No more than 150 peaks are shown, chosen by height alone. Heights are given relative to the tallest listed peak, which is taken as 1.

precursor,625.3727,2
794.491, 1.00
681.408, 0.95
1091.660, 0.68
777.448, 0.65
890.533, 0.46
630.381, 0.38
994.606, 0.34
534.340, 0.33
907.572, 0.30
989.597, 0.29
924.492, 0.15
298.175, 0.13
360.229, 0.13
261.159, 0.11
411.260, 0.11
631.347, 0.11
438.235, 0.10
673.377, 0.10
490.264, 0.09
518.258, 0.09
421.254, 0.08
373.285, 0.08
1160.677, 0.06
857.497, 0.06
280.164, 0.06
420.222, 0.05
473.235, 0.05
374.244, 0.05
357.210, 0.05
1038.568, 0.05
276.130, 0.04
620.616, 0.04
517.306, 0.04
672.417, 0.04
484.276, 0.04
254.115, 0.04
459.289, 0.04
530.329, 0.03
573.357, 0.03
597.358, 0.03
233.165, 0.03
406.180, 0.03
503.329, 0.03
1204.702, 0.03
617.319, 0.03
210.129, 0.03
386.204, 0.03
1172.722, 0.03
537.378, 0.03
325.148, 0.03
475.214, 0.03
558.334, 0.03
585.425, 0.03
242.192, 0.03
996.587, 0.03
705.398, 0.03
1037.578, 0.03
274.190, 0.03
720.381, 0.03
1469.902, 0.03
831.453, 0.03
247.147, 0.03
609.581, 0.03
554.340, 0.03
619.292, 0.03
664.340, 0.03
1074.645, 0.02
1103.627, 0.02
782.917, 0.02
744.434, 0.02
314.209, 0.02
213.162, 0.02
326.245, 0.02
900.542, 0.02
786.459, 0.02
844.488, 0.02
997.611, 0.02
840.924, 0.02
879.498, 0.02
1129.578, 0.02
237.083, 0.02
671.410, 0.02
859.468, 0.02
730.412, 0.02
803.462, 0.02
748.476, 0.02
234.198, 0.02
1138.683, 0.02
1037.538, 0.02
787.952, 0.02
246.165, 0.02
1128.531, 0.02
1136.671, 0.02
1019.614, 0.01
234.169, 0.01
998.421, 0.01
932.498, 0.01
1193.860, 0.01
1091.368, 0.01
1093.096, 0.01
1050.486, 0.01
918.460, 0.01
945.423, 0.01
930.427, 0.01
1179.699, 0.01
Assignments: 233.165 is int(LF-CO), 261.159 is int(LF), 274.190 is y2, 280.164 is int(PSL-H2O), 298.175 is int(PSL), 314.209 is int(SLL), 325.148 is b4-H2O, 360.229 is int(IFV), 374.244 is int(LLF), 411.260 is int(PSLL), 421.254 is y3, 438.235 is b5-H2O, 517.306 is y4-NH3, 534.340 is y4, 671.410 is int(PSLLFI), 681.408 is y5, 794.491 is y6, 907.572 is y7, 994.606 is y8, 1074.645 is y9-NH3, 1091.660 is y9, 1160.677 is y10-H2O
Peptide call: ASPSLLFIFVR 0.99
Formula: C61H96N14O14
Calculated monoisotopic mass: 1248.7230 Da
Bonds covered: 8 of 10
Taxon: Mus musculus
Peptide ends: one end was not made by the enzyme
Order not fixed by the main ion series: A1-S2, V10-R11

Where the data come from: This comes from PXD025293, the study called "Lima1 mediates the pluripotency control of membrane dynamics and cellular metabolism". Source organism: Mus musculus. Experimental condition: treatment: proximity-dependent biotinylation of Lima1 interactors; extract: anti-biotin antibody enrichment of biotinylated peptides. Proteins were digested with trypsin. Mass spectrometer used: timsTOF Pro. Charge deconvolution was applied to those fragments whose charge was readable.